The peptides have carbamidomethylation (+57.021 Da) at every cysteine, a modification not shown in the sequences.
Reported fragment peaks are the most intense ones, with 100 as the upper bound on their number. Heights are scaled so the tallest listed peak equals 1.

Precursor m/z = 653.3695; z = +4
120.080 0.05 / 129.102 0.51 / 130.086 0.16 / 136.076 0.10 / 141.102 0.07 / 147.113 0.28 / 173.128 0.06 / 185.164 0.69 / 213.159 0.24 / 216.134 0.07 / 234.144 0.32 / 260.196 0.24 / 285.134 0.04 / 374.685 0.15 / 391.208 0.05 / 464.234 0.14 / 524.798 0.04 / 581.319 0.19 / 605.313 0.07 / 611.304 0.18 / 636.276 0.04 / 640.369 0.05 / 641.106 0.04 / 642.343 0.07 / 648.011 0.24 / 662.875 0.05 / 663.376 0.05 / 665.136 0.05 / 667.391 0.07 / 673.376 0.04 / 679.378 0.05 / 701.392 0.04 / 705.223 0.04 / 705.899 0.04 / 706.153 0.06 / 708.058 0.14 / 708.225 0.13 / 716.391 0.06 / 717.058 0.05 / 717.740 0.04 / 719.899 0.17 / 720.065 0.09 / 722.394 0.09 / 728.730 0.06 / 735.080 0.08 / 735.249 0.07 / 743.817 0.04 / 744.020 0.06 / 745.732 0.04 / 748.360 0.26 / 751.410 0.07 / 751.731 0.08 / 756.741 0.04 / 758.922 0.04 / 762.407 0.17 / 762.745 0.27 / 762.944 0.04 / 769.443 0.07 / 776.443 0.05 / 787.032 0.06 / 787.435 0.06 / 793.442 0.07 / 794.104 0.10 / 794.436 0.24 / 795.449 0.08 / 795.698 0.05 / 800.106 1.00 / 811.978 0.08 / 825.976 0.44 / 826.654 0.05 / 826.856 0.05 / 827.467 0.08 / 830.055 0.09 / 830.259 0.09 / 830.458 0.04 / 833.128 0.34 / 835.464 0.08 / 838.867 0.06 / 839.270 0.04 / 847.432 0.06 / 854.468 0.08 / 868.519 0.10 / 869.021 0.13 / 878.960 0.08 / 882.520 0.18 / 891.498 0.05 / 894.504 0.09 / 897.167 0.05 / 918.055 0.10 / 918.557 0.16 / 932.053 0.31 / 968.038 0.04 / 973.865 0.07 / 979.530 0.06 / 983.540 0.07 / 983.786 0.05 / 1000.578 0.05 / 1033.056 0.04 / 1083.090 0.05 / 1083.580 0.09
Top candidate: LVITARSIAIMRPNNLVHFTESK
Confidence in the match: 99%
Mods: none
Molecular formula: C116H196N34O32S
Matched intensity: 52%
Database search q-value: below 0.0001
Neutral mass: 2609.449 Da
Residues the ladder does not order: A5-I8, A9-N15, T20-E21
Fragment assignments: 120.080 (imm F) | 129.102 (y1-H2O) | 130.086 (y1-NH3) | 147.113 (y1) | 185.164 (a2) | 213.159 (b2) | 216.134 (y2-H2O) | 234.144 (y2) | 285.134 (int. HF) | 374.685 (y6 2+) | 464.234 (y4) | 611.304 (y5) | 667.391 (b18 3+) | 728.730 (y19 3+) | 748.360 (y6) | 762.407 (y20 3+) | 762.745 (y20 3+ 13C) | 800.106 (y21 3+) | 825.976 (b15 2+) | 833.128 (y22 3+) | 847.432 (y7) | 878.960 (y15 2+) | 882.520 (b16 2+) | 932.053 (b17 2+) | 1000.578 (b18 2+) | 1083.580 (y19-H2O 2+)

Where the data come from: Proteolytic enzyme: trypsin. Acquisition: HCD on Orbitrap Exploris 480.